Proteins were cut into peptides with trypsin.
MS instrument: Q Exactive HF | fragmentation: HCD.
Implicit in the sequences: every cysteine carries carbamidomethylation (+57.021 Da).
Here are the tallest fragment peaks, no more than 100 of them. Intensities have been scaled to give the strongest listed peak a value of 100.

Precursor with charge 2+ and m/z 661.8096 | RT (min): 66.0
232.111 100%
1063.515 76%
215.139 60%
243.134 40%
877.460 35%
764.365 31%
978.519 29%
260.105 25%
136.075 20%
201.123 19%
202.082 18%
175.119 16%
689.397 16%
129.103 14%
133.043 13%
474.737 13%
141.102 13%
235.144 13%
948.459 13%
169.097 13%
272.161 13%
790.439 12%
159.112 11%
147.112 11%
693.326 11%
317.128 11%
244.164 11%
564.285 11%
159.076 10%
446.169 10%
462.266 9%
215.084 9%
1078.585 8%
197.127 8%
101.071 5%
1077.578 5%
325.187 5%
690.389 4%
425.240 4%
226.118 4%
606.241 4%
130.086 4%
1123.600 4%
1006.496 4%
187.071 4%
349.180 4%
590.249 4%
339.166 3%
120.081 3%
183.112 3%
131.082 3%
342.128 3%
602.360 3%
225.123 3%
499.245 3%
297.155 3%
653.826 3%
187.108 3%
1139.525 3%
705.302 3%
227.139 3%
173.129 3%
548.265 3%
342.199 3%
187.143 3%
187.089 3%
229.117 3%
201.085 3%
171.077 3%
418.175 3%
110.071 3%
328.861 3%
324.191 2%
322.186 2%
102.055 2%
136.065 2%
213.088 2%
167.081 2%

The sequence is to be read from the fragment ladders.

Precursor m/z 661.8096, charge 2+, neutral mass 1321.605 Da.

In the y series, reading runs from the C-terminus and begins at water plus a proton (19.018):
y1 175.119: +156.101 = R
y2 322.186: +147.067 = F
y4 564.285: +242.099 = a gap consistent with N + Q
y5 693.326: +129.041 = E
y6 764.365: +71.039 = A
y7 877.460: +113.095 = L/I
y8 1006.496: +129.036 = E
y9 1063.515: +57.019 = G
Going from the last y ion to the whole peptide (MH+): 259.10 = a gap consistent with C(+57.02) + V, or M + Q

Take a proton (1.007) as the start and read the b series from the N-terminus:
b2 260.105: +259.098 = a gap consistent with C(+57.02) + V, or M + Q
b3 317.128: +57.023 = G
b4 446.169: +129.041 = E

What the steps support is <gap 259.098>GELAE<gap 242.099>FR; they leave the rest open. L is written for L/I.

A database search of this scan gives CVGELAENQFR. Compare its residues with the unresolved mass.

- C(cam)V: calculated 259.099, observed 259.098
- NQ: calculated 242.102, observed 242.099
Whole peptide: calculated 1321.608 Da, measured 1321.605.

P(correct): 99%
Fragment assignments: 101.071 [Q immonium], 102.055 [E immonium], 120.081 [F immonium], 133.043 [a1], 159.076 [int GE-CO], 175.119 [y1], 187.071 [int GE], 201.085 [int AE], 215.139 [int EL-CO], 225.123 [int EL-H2O], 232.111 [a2], 243.134 [int EL], 260.105 [b2], 317.128 [b3], 322.186 [y2], 418.175 [a4], 446.169 [b4], 564.285 [y4], 693.326 [y5], 764.365 [y6], 877.460 [y7], 1006.496 [y8], 1063.515 [y9]